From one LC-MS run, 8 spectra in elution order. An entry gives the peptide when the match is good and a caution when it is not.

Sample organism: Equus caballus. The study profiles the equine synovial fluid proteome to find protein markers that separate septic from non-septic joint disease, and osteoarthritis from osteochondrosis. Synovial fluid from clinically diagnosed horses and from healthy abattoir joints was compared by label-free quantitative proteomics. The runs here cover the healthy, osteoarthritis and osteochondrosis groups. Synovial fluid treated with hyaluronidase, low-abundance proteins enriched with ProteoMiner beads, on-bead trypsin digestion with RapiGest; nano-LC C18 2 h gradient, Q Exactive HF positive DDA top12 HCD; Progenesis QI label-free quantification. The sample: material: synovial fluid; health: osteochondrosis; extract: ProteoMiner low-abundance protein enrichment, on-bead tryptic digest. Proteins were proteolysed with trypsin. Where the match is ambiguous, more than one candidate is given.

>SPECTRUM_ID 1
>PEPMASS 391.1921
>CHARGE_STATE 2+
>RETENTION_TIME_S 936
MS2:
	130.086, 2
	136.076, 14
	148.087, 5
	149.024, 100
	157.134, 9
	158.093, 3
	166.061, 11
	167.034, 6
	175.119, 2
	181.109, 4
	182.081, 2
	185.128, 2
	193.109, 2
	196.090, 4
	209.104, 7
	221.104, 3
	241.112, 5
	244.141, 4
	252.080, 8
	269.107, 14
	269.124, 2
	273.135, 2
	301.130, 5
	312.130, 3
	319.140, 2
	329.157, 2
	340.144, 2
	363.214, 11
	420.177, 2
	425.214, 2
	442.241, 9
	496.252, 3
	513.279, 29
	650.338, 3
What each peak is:
175.119: y1 +R
329.157: y3 +N(-nh3)G
442.241: y4 +I
513.279: y5 +A
650.338: y6 +H
269.107: b2 +MH
340.144: b3 +A
158.093: y1-NH3
312.130: y3-NH3
425.214: y4-NH3
496.252: y5-NH3
241.112: a2
Call: MHAIN(-nh3)GR, 0.70 / something else, 0.30

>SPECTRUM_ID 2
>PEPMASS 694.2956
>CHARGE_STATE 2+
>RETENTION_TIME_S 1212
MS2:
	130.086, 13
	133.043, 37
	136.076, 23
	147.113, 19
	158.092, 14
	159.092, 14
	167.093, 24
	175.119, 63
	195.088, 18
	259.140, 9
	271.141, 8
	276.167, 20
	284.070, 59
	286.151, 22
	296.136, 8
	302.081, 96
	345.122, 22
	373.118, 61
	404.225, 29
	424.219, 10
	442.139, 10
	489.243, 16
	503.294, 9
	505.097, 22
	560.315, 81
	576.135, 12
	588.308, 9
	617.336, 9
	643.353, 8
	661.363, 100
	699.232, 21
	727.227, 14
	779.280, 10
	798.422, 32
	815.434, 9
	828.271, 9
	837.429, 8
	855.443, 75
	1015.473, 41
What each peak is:
175.119: y1 +R
276.167: y2 +T
404.225: y3 +Q
503.294: y4 +V
560.315: y5 +G
661.363: y6 +T
798.422: y7 +H
855.443: y8 +G
1015.473: y9 +C(cam)
302.081: b3 +C(pyrocam)SA
373.118: b4 +A
727.227: b7 +C(cam)GH
828.271: b8 +T
158.092: y1-NH3
259.140: y2-NH3
643.353: y6-H2O
837.429: y8-H2O
284.070: b3-H2O
345.122: a4
699.232: a7
167.093: int. GH-CO
195.088: int. GH
296.136: int. GHT
133.043: imm. C(cam)
Call: C(pyrocam)SAAC(cam)GHTGVQTR, 0.70 / something else, 0.30

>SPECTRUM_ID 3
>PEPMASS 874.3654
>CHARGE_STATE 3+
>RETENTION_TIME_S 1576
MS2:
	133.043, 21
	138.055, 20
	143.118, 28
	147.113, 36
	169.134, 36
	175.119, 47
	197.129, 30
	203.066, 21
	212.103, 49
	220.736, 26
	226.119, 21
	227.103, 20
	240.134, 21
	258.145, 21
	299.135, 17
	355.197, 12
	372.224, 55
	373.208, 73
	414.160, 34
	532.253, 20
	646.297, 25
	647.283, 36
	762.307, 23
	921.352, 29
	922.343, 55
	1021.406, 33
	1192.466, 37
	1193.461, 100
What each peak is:
147.113: y1 +K
372.224: y3 +PQ
532.253: y4 +C(cam)
647.283: y5 +N(deam)
762.307: y6 +D
922.343: y7 +C(cam)
1021.406: y8 +V
1193.461: y10 +GD
197.129: b2 +VP
258.145: y2-NH3
355.197: y3-NH3
169.134: a2
203.066: int. SD
212.103: int. PN
226.119: int. PQ
299.135: int. PNS
414.160: int. PNSD
133.043: imm. C(cam)
Call: VPNSDQKDSDGDGIGDVC(cam)DN(deam)C(cam)PQK, 0.80 / something else, 0.20

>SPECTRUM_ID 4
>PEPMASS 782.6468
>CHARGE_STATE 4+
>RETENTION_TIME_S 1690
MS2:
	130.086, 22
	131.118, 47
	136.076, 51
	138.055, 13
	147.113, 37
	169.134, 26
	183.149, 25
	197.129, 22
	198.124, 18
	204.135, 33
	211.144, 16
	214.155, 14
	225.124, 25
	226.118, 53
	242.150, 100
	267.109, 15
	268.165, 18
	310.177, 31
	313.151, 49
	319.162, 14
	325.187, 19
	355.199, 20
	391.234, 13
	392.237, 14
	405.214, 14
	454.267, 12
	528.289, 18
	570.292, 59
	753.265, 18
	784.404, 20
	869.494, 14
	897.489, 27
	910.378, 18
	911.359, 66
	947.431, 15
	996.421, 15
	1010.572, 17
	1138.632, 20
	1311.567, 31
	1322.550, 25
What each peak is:
147.113: y1 +K
204.135: y2 +G
319.162: y3 +N(deam)
911.359: y8
1311.567: y12
528.289: b4
784.404: b6 +QQ
897.489: b7 +I
1010.572: b8 +I
1138.632: b9 +Q
130.086: y1-NH3
869.494: a7
268.165: int. PVA
313.151: int. PQS
355.199: int. SPVA
136.076: imm. Y
Call: KRQDQQIIQPQSPVAVGQSKPGC(cam)YDN(deam)GK, 0.90
Formula: C132H215N41O45S
Bond coverage: 10 of 27
Order not shown by the fragments: K1-D4, P10-V16, G17-K20, P21-D25

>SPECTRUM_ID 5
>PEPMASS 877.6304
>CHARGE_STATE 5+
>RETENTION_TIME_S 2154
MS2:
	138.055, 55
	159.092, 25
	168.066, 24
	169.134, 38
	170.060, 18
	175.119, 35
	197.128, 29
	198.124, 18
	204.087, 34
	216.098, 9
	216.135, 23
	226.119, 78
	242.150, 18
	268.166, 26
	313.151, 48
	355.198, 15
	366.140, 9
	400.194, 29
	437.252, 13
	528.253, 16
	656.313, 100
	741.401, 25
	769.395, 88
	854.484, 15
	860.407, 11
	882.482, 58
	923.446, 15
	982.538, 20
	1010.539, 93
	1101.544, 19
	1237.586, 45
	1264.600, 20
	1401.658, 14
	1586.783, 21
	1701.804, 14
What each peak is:
175.119: y1 +R
860.407: y6
1101.544: y8 +QI
1264.600: y9 +Y
1401.658: y10 +H
1586.783: y12 +GK
1701.804: y13 +N(deam)
400.194: b3 +RQD
528.253: b4 +Q
656.313: b5 +Q
769.395: b6 +I
882.482: b7 +I
1010.539: b8 +Q
741.401: a6
854.484: a7
982.538: a8
169.134: int. PV-CO
197.128: int. PV
198.124: int. QP-CO
216.098: int. QS
216.135: int. SK
226.119: int. QP
242.150: int. QI
268.166: int. PVA
313.151: int. PQS
355.198: int. SPVA
159.092: imm. W
Call: RQDQQIIQPQSPVAVGQSKPGC(cam)YDN(deam)GKHYQINQQWER picked at isotope +2, 0.90
Formula: C188H289N59O61S
Bond coverage: 13 of 36
Order not shown by the fragments: R1-D3, P9-D24, G26-K27, Q30-I31, N32-E36

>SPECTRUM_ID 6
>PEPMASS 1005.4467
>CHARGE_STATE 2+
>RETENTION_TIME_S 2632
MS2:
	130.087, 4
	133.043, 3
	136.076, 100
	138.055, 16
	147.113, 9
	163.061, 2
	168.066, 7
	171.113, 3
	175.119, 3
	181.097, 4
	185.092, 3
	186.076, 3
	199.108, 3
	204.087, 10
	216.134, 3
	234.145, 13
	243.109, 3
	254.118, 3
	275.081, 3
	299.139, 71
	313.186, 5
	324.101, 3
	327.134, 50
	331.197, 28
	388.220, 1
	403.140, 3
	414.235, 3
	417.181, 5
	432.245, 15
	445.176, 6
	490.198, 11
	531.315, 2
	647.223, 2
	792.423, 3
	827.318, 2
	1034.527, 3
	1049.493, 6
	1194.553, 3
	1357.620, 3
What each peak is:
147.113: y1 +K
234.145: y2 +S
331.197: y3 +P
432.245: y4 +T
531.315: y5 +V
792.423: y7 +NF
1034.527: y9 +NQ
1194.553: y10 +C(cam)
1357.620: y11 +Y
327.134: b2 +YY
490.198: b3 +Y
130.087: y1-NH3
216.134: y2-H2O
313.186: y3-H2O
414.235: y4-H2O
299.139: a2
171.113: int. TP-CO
181.097: int. TP-H2O
185.092: int. PS
199.108: int. TP
243.109: int. NQ
275.081: int. C(cam)N
324.101: int. YC(cam)
403.140: int. C(cam)NQ
133.043: imm. C(cam)
136.076: imm. Y
Call: YYYYYC(cam)NQNFVTPSK, 0.75 / something else, 0.25

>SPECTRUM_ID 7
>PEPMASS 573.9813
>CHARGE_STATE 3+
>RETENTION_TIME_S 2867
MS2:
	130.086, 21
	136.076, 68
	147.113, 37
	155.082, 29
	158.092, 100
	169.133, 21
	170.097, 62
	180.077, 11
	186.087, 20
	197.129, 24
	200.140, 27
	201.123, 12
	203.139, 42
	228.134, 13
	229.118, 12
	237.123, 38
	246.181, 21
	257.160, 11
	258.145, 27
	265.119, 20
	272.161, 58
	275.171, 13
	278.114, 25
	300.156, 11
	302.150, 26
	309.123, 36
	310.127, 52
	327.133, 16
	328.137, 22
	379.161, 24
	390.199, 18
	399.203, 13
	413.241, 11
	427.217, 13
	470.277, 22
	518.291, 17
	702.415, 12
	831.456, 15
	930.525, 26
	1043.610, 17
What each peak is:
147.113: y1 +K
275.171: y2 +Q
390.199: y3 +D
518.291: y4 +K
702.415: y6 +AL
831.456: y7 +E
930.525: y8 +V
1043.610: y9 +I
186.087: b2 +(cam)-GA
130.086: y1-NH3
257.160: y2-H2O
258.145: y2-NH3
158.092: a2
300.156: int. VEA
379.161: int. TYN
413.241: int. IVEA
136.076: imm. Y
Call: (cam)-GATYNIIVEALKDQK, 0.70 / something else, 0.30

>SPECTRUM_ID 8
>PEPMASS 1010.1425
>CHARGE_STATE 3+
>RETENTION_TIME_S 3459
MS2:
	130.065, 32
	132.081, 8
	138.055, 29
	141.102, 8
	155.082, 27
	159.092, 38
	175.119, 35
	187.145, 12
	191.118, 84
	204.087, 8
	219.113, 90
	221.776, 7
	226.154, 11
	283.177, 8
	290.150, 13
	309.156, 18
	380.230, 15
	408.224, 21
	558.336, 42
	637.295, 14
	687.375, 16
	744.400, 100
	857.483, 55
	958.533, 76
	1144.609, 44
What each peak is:
175.119: y1 +R
558.336: y5
687.375: y6 +E
744.400: y7 +G
857.483: y8 +L
958.533: y9 +T
1144.609: y10 +W
219.113: b2 +AF
290.150: b3 +A
191.118: a2
155.082: int. PG
309.156: int. PGPG
408.224: int. PGPGV
159.092: imm. W
Call: AFAPGPGVGGDSHFDDDELWTLGEGQVVR, 0.90
Formula: C134H194N36O45
Bond coverage: 9 of 28
Peptide ends: one end was not made by the enzyme
Order not shown by the fragments: A1-F2, P4-L19, G25-V28